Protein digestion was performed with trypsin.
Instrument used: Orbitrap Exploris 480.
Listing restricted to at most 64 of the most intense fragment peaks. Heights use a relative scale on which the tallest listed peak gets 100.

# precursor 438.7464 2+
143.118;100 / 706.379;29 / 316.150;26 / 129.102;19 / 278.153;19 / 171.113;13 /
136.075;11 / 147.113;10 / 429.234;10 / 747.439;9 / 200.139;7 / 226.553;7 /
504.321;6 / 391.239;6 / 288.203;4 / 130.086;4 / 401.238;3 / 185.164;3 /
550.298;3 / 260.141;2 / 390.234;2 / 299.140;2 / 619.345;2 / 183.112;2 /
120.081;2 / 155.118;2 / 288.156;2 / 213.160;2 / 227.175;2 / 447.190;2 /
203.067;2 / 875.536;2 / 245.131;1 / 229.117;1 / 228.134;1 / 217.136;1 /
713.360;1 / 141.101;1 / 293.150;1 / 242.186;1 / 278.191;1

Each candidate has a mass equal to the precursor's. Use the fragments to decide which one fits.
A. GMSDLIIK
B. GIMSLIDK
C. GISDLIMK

C. How many b and y ions does each candidate match? 1 for A, 3 for B and 7 for C.

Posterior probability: 99%
Fragment assignments: y1-18 = 129.10 | y1-17 = 130.09 | a2 = 143.12 | y1 = 147.11 | b2 = 171.11 | internal SD = 203.07 | internal IM-28 = 217.14 | internal LI = 227.18 | internal DL = 229.12 | internal IM = 245.13 | y2-18 = 260.14 | y2 = 278.15 | internal ISD = 316.15 | y3 = 391.24 | internal ISDL = 429.23 | y4 = 504.32 | y5 = 619.35 | y6 = 706.38